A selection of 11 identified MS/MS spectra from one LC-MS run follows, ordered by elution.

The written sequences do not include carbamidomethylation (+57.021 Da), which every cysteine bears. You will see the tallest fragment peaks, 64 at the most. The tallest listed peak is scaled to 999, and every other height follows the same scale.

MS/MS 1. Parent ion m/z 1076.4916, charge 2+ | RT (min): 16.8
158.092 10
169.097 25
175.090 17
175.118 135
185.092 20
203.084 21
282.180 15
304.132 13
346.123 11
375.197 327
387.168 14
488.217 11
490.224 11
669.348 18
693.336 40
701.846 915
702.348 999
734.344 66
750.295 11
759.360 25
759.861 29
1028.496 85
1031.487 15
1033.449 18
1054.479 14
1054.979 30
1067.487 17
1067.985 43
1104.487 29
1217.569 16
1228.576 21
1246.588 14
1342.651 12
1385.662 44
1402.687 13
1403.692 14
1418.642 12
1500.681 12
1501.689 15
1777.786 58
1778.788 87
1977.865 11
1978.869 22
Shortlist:
* AMTTTEDPALACRPFDAER | 0.99
Formula: C89H142N26O32S2 | Backbone bonds with an ion: 8 of 18 | Protein's organism: Acetivibrio thermocellus
Fragment matches: {"y1": 175.118, "y3": 375.197, "y4": 490.224, "y6": 734.344, "y12": 1402.687, "y12++": 701.846, "y13++": 759.360, "b2": 203.084, "b3": 304.132, "b7": 750.295, "b13": 1418.642, "b16": 1777.786, "b18": 1977.865, "y1-NH3": 158.092, "y8-NH3": 1033.449, "y9-NH3": 1104.487, "y10-NH3": 1217.569, "y12-NH3": 1385.662, "y12-NH3++": 693.336, "y13-NH3": 1500.681, "b4-H2O": 387.168, "b5-H2O": 488.217, "a2": 175.090, "prec-H2O++": 1067.487, "prec-NH3++": 1067.985, "int(PA)": 169.097, "int(PAL)": 282.180, "int(TED)": 346.123, "int(PALACR)": 669.348, "y12++ iso1": 702.348, "y13++ iso1": 759.861, "y12 iso1": 1403.692, "y13-NH3 iso1": 1501.689, "b16 iso1": 1778.788, "b18 iso1": 1978.869}

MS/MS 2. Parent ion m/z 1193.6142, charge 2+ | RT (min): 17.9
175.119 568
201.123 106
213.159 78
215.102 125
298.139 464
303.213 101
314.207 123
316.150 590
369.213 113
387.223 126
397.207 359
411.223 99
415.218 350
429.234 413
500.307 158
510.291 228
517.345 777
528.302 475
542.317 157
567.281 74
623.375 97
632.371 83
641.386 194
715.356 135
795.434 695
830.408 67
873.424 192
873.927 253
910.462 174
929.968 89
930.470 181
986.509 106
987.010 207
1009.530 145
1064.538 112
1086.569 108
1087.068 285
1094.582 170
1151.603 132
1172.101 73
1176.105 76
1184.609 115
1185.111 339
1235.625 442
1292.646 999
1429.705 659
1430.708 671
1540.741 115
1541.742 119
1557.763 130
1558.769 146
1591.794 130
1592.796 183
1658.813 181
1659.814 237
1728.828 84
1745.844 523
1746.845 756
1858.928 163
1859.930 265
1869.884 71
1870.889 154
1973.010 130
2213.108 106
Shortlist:
* VDTVLISTQHGPEVDYDTIKR | 0.99
Formula: C104H168N28O36 | Backbone bonds with an ion: 17 of 20 | Protein's organism: Acetivibrio thermocellus
Fragment matches: {"y1": 175.119, "y2": 303.213, "y4": 517.345, "y5": 632.371, "y6": 795.434, "y7": 910.462, "y8": 1009.530, "y10": 1235.625, "y11": 1292.646, "y12": 1429.705, "y12++": 715.356, "y13": 1557.763, "y14": 1658.813, "y15": 1745.844, "y15++": 873.424, "y16": 1858.928, "y16++": 929.968, "y17++": 986.509, "y19++": 1086.569, "b2": 215.102, "b3": 316.150, "b4": 415.218, "b5": 528.302, "b6": 641.386, "b10": 1094.582, "b11": 1151.603, "b15": 1591.794, "b17": 1869.884, "y13-NH3": 1540.741, "y15-NH3": 1728.828, "b3-H2O": 298.139, "b4-H2O": 397.207, "b5-H2O": 510.291, "b6-H2O": 623.375, "a4": 387.223, "a5": 500.307, "prec-H2O++": 1184.609, "prec-NH3++": 1185.111, "int(TV)": 201.123, "int(VL)": 213.159, "int(TVL)": 314.207, "int(DTVL)": 429.234, "y15++ iso1": 873.927, "y16++ iso1": 930.470, "y17++ iso1": 987.010, "y12 iso1": 1430.708, "y13-NH3 iso1": 1541.742, "y13 iso1": 1558.769, "b15 iso1": 1592.796, "y14 iso1": 1659.814, "y15 iso1": 1746.845, "y16 iso1": 1859.930, "b17 iso1": 1870.889}

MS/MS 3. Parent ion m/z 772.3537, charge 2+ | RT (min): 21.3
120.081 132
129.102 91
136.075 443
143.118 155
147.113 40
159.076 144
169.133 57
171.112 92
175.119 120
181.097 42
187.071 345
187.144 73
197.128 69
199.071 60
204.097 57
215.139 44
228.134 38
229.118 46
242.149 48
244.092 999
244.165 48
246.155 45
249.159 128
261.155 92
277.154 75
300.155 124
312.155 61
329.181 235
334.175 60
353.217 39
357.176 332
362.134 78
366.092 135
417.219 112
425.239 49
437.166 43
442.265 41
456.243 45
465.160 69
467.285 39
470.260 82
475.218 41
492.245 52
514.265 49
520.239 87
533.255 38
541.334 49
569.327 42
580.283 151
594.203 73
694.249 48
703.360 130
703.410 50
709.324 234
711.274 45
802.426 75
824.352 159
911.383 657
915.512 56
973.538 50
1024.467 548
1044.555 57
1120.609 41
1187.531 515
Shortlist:
* DAGLYLSDEYGNAR | 0.99
Formula: C66H98N18O25 | Backbone bonds with an ion: 11 of 13 | Protein's organism: Thermoclostridium stercorarium
Fragment matches: {"y1": 175.119, "y2": 246.155, "y4": 417.219, "y5": 580.283, "y6": 709.324, "y7": 824.352, "y8": 911.383, "y9": 1024.467, "y10": 1187.531, "b2": 187.071, "b3": 244.092, "b4": 357.176, "b5": 520.239, "a2": 159.076, "a4": 329.181, "a5": 492.245, "int(GL-CO)": 143.118, "int(GL)": 171.112, "int(AGL)": 242.149, "int(LY-CO)": 249.159, "int(LY)": 277.154, "int(GLY)": 334.175, "int(DEYG)": 465.160, "immonium Y": 136.075}

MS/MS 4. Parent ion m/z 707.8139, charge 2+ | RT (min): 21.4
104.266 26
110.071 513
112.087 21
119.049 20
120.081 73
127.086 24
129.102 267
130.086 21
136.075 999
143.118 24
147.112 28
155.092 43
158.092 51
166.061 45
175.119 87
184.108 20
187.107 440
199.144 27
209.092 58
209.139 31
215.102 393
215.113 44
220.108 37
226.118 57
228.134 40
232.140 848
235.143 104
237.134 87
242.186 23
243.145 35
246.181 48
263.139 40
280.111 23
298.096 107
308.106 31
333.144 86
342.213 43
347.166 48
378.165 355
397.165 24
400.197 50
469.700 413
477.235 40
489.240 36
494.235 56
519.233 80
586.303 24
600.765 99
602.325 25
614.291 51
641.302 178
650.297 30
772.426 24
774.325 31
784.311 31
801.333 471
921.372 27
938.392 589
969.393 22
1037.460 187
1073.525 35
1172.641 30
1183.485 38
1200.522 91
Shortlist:
* DVYVHCFFDGR | 0.99
Formula: C64H87N17O18S | Backbone bonds with an ion: 10 of 10 | Protein's organism: Acetivibrio thermocellus
Fragment matches: {"y1": 175.119, "y2": 232.140, "y3": 347.166, "y4": 494.235, "y5": 641.302, "y6": 801.333, "y7": 938.392, "y7++": 469.700, "y8": 1037.460, "y8++": 519.233, "y9": 1200.522, "y9++": 600.765, "y10++": 650.297, "b2": 215.102, "b3": 378.165, "b4": 477.235, "b5": 614.291, "b6": 774.325, "b9": 1183.485, "y1-NH3": 158.092, "y2-NH3": 215.113, "y6-NH3": 784.311, "y7-NH3": 921.372, "a2": 187.107, "int(VH-CO)": 209.139, "int(VY-CO)": 235.143, "int(VH)": 237.134, "int(VY)": 263.139, "int(CF-CO)": 280.111, "int(HC)": 298.096, "int(CF)": 308.106, "int(VHC)": 397.165, "int(YVH)": 400.197, "immonium H": 110.071, "immonium R-NH3": 112.087, "immonium F": 120.081, "immonium Y": 136.075}

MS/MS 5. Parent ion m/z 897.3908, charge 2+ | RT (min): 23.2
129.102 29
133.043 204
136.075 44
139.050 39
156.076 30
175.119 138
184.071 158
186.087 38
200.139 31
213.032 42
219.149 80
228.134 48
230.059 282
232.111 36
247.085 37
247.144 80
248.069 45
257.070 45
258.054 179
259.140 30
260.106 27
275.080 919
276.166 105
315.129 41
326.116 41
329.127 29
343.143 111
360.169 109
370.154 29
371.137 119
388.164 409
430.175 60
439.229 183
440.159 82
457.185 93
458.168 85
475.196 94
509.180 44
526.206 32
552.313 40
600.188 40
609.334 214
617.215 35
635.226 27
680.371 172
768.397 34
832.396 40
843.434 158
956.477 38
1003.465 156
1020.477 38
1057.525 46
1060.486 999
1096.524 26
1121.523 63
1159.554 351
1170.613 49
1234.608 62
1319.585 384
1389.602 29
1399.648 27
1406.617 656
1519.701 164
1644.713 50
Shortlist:
* CNLSCVGCYAGLYTR | 0.99
Formula: C74H116N22O24S3 | Backbone bonds with an ion: 13 of 14 | Protein's organism: Coprothermobacter proteolyticus
Fragment matches: {"y1": 175.119, "y2": 276.166, "y3": 439.229, "y4": 552.313, "y5": 609.334, "y6": 680.371, "y7": 843.434, "y8": 1003.465, "y9": 1060.486, "y10": 1159.554, "y11": 1319.585, "y12": 1406.617, "y13": 1519.701, "b2": 275.080, "b3": 388.164, "b4": 475.196, "b5": 635.226, "y2-NH3": 259.140, "y12-NH3": 1389.602, "b2-H2O": 257.070, "b2-NH3": 258.054, "b3-H2O": 370.154, "b3-NH3": 371.137, "b4-H2O": 457.185, "b4-NH3": 458.168, "b5-H2O": 617.215, "a1": 133.043, "a2": 247.085, "a3": 360.169, "int(NL-CO)": 200.139, "int(NL)": 228.134, "int(SC-H2O)": 230.059, "int(CV-CO)": 232.111, "int(SC)": 248.069, "int(CV)": 260.106, "immonium Y": 136.075}

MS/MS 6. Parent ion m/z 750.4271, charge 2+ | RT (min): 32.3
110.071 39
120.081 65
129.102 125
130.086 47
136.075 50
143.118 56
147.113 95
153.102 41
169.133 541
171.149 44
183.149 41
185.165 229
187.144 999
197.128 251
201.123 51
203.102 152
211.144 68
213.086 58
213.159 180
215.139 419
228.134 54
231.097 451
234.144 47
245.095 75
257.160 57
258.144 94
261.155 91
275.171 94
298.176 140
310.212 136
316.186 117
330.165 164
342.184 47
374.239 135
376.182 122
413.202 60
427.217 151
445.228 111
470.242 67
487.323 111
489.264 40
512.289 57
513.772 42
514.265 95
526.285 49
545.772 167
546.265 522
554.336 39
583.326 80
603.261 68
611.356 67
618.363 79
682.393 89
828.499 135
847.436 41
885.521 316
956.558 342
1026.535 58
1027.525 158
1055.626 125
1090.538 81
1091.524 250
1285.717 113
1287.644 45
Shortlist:
* TITEVAGPLMLVQK | 0.99
Formula: C67H118N16O20S | Backbone bonds with an ion: 11 of 13 | Protein's organism: Acetivibrio thermocellus
Fragment matches: {"y1": 147.113, "y2": 275.171, "y3": 374.239, "y4": 487.323, "y5": 618.363, "y7": 828.499, "y8": 885.521, "y9": 956.558, "y10": 1055.626, "y12": 1285.717, "b2": 215.139, "b3": 316.186, "b4": 445.228, "y1-H2O": 129.102, "y1-NH3": 130.086, "y2-H2O": 257.160, "y2-NH3": 258.144, "b2-H2O": 197.128, "b3-H2O": 298.176, "b4-H2O": 427.217, "b5-H2O": 526.285, "a2": 187.144, "int(PL-CO)": 183.149, "int(LV-CO)": 185.165, "int(TE-CO)": 203.102, "int(PL)": 211.144, "int(TE-H2O)": 213.086, "int(LV)": 213.159, "int(VQ)": 228.134, "int(TE)": 231.097, "int(TEV)": 330.165, "int(PLM)": 342.184, "int(PLMLV)": 554.336, "int(PLMLVQ)": 682.393}

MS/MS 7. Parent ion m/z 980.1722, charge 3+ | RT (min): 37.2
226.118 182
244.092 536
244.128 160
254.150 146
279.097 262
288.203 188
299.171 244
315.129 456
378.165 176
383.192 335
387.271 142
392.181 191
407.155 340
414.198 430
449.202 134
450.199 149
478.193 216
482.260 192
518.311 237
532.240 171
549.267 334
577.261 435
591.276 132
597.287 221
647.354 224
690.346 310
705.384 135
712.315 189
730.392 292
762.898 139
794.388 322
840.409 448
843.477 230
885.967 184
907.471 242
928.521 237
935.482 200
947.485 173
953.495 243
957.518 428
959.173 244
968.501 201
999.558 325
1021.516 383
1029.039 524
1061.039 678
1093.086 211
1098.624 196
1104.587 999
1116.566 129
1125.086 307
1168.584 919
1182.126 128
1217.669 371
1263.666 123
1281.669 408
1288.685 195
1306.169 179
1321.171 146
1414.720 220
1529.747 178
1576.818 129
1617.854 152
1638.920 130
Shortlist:
* VAQDYIKPGVEVDDKIFNLM(ox)EMVIR | 0.99
Formula: C131H212N32O40S2 | Backbone bonds with an ion: 16 of 24 | Protein's organism: Methanothermobacter thermautotrophicus
Fragment matches: {"y2": 288.203, "y3": 387.271, "y4": 518.311, "y5": 647.354, "y6": 794.388, "y7": 907.471, "y8": 1021.516, "y9": 1168.584, "y10": 1281.669, "y11++": 705.384, "y12++": 762.898, "y18++": 1061.039, "y19++": 1125.086, "b3": 299.171, "b4": 414.198, "b5": 577.261, "b6": 690.346, "b13": 1414.720, "b14": 1529.747, "b16++": 885.967, "y6-CH4SO": 730.392, "y7-CH4SO": 843.477, "y8-CH4SO": 957.518, "y9-CH4SO": 1104.587, "y10-CH4SO": 1217.669, "y10-H2O": 1263.666, "y18-CH4SO++": 1029.039, "y19-CH4SO++": 1093.086, "y19-NH3++": 1116.566, "a5": 549.267, "int(PGV)": 254.150, "int(AQD)": 315.129, "int(PGVE)": 383.192, "int(DYI)": 392.181, "int(QDY)": 407.155, "int(AQDY)": 478.193, "int(PGVEV)": 482.260, "int(PGVEVD)": 597.287}

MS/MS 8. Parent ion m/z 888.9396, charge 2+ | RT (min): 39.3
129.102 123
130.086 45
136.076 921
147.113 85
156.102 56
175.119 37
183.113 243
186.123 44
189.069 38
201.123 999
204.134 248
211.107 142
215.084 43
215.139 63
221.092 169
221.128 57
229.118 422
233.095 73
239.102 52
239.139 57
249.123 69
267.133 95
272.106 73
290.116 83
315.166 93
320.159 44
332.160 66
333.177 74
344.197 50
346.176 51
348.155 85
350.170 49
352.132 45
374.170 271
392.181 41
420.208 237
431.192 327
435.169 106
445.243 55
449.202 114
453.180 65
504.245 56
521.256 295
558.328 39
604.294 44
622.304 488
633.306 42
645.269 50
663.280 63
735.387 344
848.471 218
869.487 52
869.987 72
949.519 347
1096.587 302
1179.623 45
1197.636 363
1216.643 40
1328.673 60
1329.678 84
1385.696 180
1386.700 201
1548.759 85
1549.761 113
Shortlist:
* EVYGMTFTLLTTSEGK | 0.99
Formula: C79H125N17O27S | Backbone bonds with an ion: 14 of 15 | Protein's organism: Acetivibrio thermocellus
Fragment matches: {"y1": 147.113, "y2": 204.134, "y3": 333.177, "y4": 420.208, "y5": 521.256, "y6": 622.304, "y7": 735.387, "y8": 848.471, "y9": 949.519, "y10": 1096.587, "y11": 1197.636, "y12": 1328.673, "y13": 1385.696, "y14": 1548.759, "b2": 229.118, "b3": 392.181, "b4": 449.202, "y1-H2O": 129.102, "y1-NH3": 130.086, "y2-H2O": 186.123, "y3-H2O": 315.166, "y6-H2O": 604.294, "y11-H2O": 1179.623, "b2-H2O": 211.107, "b3-H2O": 374.170, "b4-H2O": 431.192, "b6-H2O": 663.280, "a2": 201.123, "int(GM)": 189.069, "int(MT-H2O)": 215.084, "int(TL)": 215.139, "int(YG)": 221.092, "int(TF-CO)": 221.128, "int(MT)": 233.095, "int(TF)": 249.123, "int(GMT-H2O)": 272.106, "int(GMT)": 290.116, "int(VYG)": 320.159, "int(TFT-H2O)": 332.160, "int(TFT)": 350.170, "int(YGM)": 352.132, "int(YGMT)": 453.180, "immonium Y": 136.076, "y12 iso1": 1329.678, "y13 iso1": 1386.700, "y14 iso1": 1549.761}

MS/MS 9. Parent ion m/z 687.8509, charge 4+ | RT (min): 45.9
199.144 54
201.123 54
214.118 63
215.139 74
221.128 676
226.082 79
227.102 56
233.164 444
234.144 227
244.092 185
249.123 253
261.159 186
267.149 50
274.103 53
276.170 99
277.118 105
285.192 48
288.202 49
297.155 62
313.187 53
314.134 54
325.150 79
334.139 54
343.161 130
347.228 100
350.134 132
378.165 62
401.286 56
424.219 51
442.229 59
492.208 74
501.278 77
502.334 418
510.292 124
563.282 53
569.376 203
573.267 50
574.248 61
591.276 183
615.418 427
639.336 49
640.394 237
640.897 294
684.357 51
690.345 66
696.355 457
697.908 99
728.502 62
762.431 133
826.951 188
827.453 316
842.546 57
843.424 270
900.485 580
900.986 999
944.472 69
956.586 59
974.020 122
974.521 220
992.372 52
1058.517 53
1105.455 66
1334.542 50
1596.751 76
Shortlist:
* TFENVVVAFKPESLENTFGEYISK | 0.99
Formula: C127H190N28O40 | Backbone bonds with an ion: 13 of 23 | Protein's organism: Acetivibrio thermocellus
Fragment matches: {"y2": 234.144, "y3": 347.228, "y4": 510.292, "y5": 639.336, "y6": 696.355, "y7": 843.424, "y8": 944.472, "y9": 1058.517, "b2": 249.123, "b3": 378.165, "b4": 492.208, "b5": 591.276, "b6": 690.345, "y14-NH3": 1596.751, "b5-H2O": 573.267, "b5-NH3": 574.248, "a2": 221.128, "a5": 563.282, "int(NVV)": 313.187, "int(PES)": 314.134, "int(ENV-H2O)": 325.150, "int(FGE)": 334.139, "int(ENV)": 343.161, "int(GEY)": 350.134, "int(ENVV)": 442.229}

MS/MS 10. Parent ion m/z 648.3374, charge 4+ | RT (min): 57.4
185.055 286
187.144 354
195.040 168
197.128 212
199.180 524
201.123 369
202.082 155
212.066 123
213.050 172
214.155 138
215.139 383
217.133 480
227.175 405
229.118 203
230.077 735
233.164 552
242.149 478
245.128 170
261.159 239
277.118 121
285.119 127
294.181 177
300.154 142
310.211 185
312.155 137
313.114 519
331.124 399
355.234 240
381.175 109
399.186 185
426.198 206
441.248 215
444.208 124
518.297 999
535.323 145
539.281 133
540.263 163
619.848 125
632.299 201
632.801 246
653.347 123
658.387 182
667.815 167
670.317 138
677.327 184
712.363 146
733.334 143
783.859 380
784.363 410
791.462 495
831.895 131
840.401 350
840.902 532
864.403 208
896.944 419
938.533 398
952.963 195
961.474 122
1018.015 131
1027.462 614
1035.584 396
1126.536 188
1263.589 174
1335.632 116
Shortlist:
* DNTLLLQILTMAHVYGHNDFFK | 0.90
Formula: C119H180N30O33S | Backbone bonds with an ion: 16 of 21 | Protein's organism: Acetivibrio thermocellus
Fragment matches: {"y2": 294.181, "y3": 441.248, "y5": 670.317, "y7": 864.403, "y8": 1027.462, "y9": 1126.536, "y10": 1263.589, "y10++": 632.299, "y11++": 667.815, "y12++": 733.334, "y13++": 783.859, "y14++": 840.401, "y15++": 896.944, "b2": 230.077, "b3": 331.124, "b4": 444.208, "b18++": 1018.015, "y14-NH3++": 831.895, "b2-H2O": 212.066, "b2-NH3": 213.050, "b3-H2O": 313.114, "b4-H2O": 426.198, "b5-H2O": 539.281, "b5-NH3": 540.263, "b6-NH3": 653.347, "a2": 202.082, "int(LLQ)": 355.234, "y10++ iso1": 632.801, "y13++ iso1": 784.363, "y14++ iso1": 840.902}

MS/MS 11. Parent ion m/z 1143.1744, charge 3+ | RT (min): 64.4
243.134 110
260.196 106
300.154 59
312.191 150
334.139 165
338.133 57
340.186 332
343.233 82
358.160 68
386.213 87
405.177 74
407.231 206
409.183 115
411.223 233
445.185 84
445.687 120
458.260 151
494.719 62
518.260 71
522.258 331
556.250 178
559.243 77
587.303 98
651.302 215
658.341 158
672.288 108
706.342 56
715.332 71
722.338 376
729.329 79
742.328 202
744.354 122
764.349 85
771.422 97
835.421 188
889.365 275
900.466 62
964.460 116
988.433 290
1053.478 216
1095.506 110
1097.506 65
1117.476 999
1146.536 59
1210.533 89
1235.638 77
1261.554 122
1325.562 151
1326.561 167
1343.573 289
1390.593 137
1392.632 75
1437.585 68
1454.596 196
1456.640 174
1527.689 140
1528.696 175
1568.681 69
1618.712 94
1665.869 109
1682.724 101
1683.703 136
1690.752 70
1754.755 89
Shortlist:
* HAAEFWM(ox)VEPEIAFADLEDDMELAEDM(ox)LK | 0.99
Formula: C151H223N33O52S3 | Backbone bonds with an ion: 20 of 28 | Protein's organism: Acetivibrio thermocellus
Fragment matches: {"y2": 260.196, "y3": 407.231, "y4": 522.258, "y5": 651.302, "y6": 722.338, "y7": 835.421, "y8": 964.460, "y9": 1095.506, "y10": 1210.533, "y11": 1325.562, "y12": 1454.596, "y14": 1682.724, "b4": 409.183, "b5": 556.250, "b6": 742.328, "b7": 889.365, "b7++": 445.185, "b8": 988.433, "b8++": 494.719, "b9": 1117.476, "b9++": 559.243, "b11": 1343.573, "b11++": 672.288, "b13": 1527.689, "b13++": 764.349, "y3-CH4SO": 343.233, "y4-CH4SO": 458.260, "y5-CH4SO": 587.303, "y6-CH4SO": 658.341, "y7-CH4SO": 771.422, "y8-CH4SO": 900.466, "y10-CH4SO": 1146.536, "y12-CH4SO": 1390.593, "y12-NH3": 1437.585, "y14-CH4SO": 1618.712, "y22-NH3++": 1261.554, "b9-CH4SO": 1053.478, "int(EI)": 243.134, "int(ADL)": 300.154, "int(FAD)": 334.139, "int(PEI)": 340.186, "int(DLE)": 358.160, "int(AFAD)": 405.177, "int(PEIA)": 411.223, "y11 iso1": 1326.561, "b13 iso1": 1528.696}

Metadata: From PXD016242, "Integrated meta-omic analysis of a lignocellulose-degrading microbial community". Enzymatic digestion was performed using trypsin. Instrument: Q Exactive; fragmentation: HCD.